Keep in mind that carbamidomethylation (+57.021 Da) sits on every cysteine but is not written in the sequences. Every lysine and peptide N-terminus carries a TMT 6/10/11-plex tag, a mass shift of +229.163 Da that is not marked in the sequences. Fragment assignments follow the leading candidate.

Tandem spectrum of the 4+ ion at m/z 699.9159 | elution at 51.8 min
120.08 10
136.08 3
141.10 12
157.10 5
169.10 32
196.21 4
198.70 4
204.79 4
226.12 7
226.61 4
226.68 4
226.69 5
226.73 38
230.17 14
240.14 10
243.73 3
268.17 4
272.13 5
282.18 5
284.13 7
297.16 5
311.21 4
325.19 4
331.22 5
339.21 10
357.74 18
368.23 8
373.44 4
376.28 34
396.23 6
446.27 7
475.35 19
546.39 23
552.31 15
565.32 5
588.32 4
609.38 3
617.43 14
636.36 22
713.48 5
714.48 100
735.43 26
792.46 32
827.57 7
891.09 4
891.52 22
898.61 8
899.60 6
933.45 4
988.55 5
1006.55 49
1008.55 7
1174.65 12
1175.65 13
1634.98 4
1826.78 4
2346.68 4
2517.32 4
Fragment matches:
m/z 120.08: immonium F
m/z 141.10: PA-CO internal
m/z 157.10: VG internal
m/z 169.10: PA internal
m/z 226.12: GPA internal
m/z 230.17: tag ion
m/z 240.14: PAA internal
m/z 268.17: PAV internal
m/z 272.13: GVD internal
m/z 282.18: PAI internal
m/z 284.13: DPA internal
m/z 325.19: VGPA internal
m/z 331.22: b1
m/z 339.21: PAVA internal
m/z 357.74: y5^2+
m/z 376.28: y1
m/z 475.35: y2
m/z 546.39: y3
m/z 565.32: b3
m/z 617.43: y4
m/z 636.36: b4
m/z 714.48: y5
m/z 735.43: b5
m/z 792.46: b6
m/z 827.57: y6
m/z 891.52: b7
m/z 898.61: y7
m/z 988.55: b8-H2O
m/z 1006.55: b8
m/z 1174.65: b10
m/z 1175.65: b10 M+1
Ranked matches:
* TFSAVGVDPAIMGVGPAVAIPAAVK - 0.99
Mods: only the fixed ones; Molecular formula: C123[13C]8H216N28[15N]2O34S; Monoisotopic mass: 2795.6025 Da; Precursor error: +11.4 ppm; Share of listed intensity explained: 76%; Cleavages seen: 15 of 24; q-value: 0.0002; Protein's organism: Arabidopsis thaliana

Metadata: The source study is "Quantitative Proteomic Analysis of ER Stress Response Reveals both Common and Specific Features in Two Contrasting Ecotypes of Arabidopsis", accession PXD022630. Organism: Arabidopsis thaliana. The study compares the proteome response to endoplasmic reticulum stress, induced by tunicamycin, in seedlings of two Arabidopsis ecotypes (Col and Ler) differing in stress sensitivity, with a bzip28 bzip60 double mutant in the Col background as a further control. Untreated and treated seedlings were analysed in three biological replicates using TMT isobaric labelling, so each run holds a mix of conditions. The sample: material: whole seedlings. The sample was digested using trypsin. Setup: Q Exactive, HCD.